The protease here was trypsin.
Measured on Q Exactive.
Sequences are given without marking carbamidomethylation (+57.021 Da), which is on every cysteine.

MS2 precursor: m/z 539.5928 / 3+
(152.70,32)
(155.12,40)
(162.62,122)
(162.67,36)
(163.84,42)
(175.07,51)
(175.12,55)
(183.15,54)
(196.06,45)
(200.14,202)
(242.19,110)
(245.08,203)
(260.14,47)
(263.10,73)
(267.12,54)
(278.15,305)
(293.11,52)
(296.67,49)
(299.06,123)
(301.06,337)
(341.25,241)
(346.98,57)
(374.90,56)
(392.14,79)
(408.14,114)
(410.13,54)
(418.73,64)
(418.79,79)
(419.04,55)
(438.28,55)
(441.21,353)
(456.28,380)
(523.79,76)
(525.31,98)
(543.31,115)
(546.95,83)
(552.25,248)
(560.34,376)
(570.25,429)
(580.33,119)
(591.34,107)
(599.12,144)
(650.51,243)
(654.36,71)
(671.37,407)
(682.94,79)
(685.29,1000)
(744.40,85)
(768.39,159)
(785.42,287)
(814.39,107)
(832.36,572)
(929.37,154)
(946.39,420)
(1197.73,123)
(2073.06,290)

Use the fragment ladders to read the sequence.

Precursor at m/z 539.5928 and 3+, hence neutral mass 1615.757 Da.

y series from the C-terminal end, starting value H2O + H+ (19.018):
y2 278.15: +259.13 = tentatively K + M, order unknown
y3 441.21: +163.06 = Y
y4 570.25: +129.04 = E
y5 685.29: +115.04 = D
y6 832.36: +147.07 = F
y7 946.39: +114.03 = N
Gap between the last y ion and the whole peptide (MH+): 670.37 = a gap, not read here

The b ladder begins at 1.007 (a proton) and is read from the N-terminus:
b2 242.19: +241.18 = tentatively K + L/I, order unknown
b3 341.25: +99.06 = V
b4 456.28: +115.03 = D
b5 543.31: +87.03 = S
b6 671.37: +128.06 = Q
b7 785.42: +114.05 = N

That gives {241.18}VDSQNFDEY{259.13}; these steps do not settle the rest.

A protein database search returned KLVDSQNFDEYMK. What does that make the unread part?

The gap of 241.18 is KL, calculated 241.179.
The gap of 259.13 is MK, calculated 259.135.
The peptide's calculated mass is 1615.755 Da.

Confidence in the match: 0.99
Labelled peaks: 162.62 is b3-NH3²⁺ | 242.19 is b2 | 245.08 is int DE | 260.14 is y2-H2O | 263.10 is int FD | 278.15 is y2 | 293.11 is int EY | 341.25 is b3 | 392.14 is int FDE | 408.14 is int DEY | 441.21 is y3 | 456.28 is b4 | 525.31 is b5-H2O | 543.31 is b5 | 552.25 is y4-H2O | 570.25 is y4 | 671.37 is b6 | 685.29 is y5 | 768.39 is b7-NH3 | 785.42 is b7 | 832.36 is y6 | 929.37 is y7-NH3 | 946.39 is y7